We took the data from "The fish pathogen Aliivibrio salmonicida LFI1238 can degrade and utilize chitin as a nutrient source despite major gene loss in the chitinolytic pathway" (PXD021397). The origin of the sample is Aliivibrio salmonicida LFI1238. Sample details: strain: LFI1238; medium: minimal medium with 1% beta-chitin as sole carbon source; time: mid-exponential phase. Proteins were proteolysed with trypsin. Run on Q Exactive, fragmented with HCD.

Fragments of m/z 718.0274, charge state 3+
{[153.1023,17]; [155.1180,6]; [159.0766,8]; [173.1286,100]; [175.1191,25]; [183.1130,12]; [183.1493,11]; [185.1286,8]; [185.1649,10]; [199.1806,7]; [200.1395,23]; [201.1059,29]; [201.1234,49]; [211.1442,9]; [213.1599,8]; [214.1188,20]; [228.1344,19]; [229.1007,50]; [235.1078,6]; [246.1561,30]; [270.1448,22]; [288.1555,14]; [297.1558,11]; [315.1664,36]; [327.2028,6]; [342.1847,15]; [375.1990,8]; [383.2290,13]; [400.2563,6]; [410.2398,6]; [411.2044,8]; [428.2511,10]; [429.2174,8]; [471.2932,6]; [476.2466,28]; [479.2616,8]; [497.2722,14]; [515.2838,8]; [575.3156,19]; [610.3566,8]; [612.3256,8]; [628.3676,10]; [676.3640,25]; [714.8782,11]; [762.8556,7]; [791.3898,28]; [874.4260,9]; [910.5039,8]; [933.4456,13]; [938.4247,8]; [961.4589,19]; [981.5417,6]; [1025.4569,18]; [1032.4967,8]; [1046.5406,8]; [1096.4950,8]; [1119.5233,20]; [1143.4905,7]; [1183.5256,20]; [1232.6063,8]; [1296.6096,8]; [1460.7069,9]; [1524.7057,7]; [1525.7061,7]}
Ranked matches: {"SISLNIPMISASM(ox)DTVTEAR": 0.99}
Monoisotopic mass: 2151.0552 Da
Explained intensity: 81%
Cleavages seen: 16 of 19
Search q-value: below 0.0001
Source protein: Inosine-5'-monophosphate dehydrogenase (guaB, B6EGZ5)
Position in protein: 37-56
Measured neutral mass: 2151.060 Da
Annotation: y1 (175.1191) | y2 (246.1561) | y3 (375.1990) | y4 (476.2466) | y5 (575.3156) | y6 (676.3640) | y7 (791.3898) | y8 (938.4247) | y9 (1025.4569) | y10 (1096.4950) | y11 (1183.5256) | y12 (1296.6096) | y14 (1524.7057) | y14 2+ (762.8556) | b2 (201.1234) | b3 (288.1555) | b5 (515.2838) | b6 (628.3676) | y8-CH4SO (874.4260) | y9-CH4SO (961.4589) | y10-CH4SO (1032.4967) | y11-CH4SO (1119.5233) | y12-CH4SO (1232.6063) | y14-CH4SO (1460.7069) | b2-H2O (183.1130) | b3-H2O (270.1448) | b4-H2O (383.2290) | b5-H2O (497.2722) | b6-H2O (610.3566) | a2 (173.1286) | internal SA (159.0766) | internal IP-CO (183.1493) | internal LN-CO (200.1395) | internal PM-CO (201.1059) | internal IP (211.1442) | internal LN (228.1344) | internal PM (229.1007) | internal SLN-H2O (297.1558) | internal SLN (315.1664) | internal IPM (342.1847) | internal ISLN (428.2511) | internal PMIS (429.2174) | y14 13C (1525.7061)